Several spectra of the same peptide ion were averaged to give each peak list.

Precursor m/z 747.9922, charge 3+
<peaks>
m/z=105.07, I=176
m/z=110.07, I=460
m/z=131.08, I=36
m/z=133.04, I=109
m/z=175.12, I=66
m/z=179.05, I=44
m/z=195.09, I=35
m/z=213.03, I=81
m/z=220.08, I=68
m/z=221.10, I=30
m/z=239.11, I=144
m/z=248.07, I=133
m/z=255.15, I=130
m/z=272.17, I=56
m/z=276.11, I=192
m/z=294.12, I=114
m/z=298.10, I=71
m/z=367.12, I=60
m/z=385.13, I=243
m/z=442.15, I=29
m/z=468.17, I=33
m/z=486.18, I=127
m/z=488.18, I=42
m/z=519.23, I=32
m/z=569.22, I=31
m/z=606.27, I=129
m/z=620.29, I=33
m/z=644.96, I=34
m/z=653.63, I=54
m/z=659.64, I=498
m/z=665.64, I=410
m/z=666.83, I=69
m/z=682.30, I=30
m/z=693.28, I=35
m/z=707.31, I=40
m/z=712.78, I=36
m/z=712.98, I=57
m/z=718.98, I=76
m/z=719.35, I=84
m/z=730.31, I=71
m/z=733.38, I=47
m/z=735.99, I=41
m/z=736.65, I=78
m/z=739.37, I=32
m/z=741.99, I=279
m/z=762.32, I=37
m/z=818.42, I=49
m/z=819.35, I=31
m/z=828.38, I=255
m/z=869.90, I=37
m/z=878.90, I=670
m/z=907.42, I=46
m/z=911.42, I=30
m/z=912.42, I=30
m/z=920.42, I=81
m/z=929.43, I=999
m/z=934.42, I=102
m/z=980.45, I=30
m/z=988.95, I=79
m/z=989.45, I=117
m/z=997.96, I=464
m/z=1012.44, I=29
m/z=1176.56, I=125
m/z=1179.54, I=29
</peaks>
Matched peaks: 175.12 = y1 +R; 272.17 = y2 +P; 519.23 = y4 +SC[Carbamidomethyl]; 606.27 = y5 +S; 719.35 = y6 +I; 818.42 = y7 +V; 1176.56 = y10 +PTC[Carbamidomethyl]; 666.83 = y11^2 +R; 828.38 = y13^2 +C[Carbamidomethyl]Y; 878.90 = y14^2 +T; 929.43 = y15^2 +T; 997.96 = y16^2 +H; 665.64 = y16^3; 718.98 = y17^3 +C[Carbamidomethyl]; 248.07 = b2 +SC[Carbamidomethyl]; 385.13 = b3 +H; 486.18 = b4 +T; 712.78 = b11^2; 762.32 = b12^2 +V; 255.15 = y2-17; 739.37 = y12-18^2; 869.90 = y14-18^2; 920.42 = y15-18^2; 988.95 = y16-18^2; 367.12 = b3-18; 468.17 = b4-18; 569.22 = b5-18; 220.08 = a2; 741.99 = parent-18^3; 221.10 = internal-HT-18; 239.11 = internal-HT; 298.10 = internal-C[Carbamidomethyl]H; 110.07 = H immonium; 133.04 = C(cam) immonium; 989.45 = y16-18^2 isotope
Call: SC[Carbamidomethyl]HTTC[Carbamidomethyl]YRPTC[Carbamidomethyl]VISSC[Carbamidomethyl]PR
Match confidence: 0.99
Could also be: none in contention
Calculated mass: 2240.9547 Da; Stretches of unproven order: C6-Y7, P9-C11, S15-C16

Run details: Source species: Homo sapiens. Fragmented using HCD.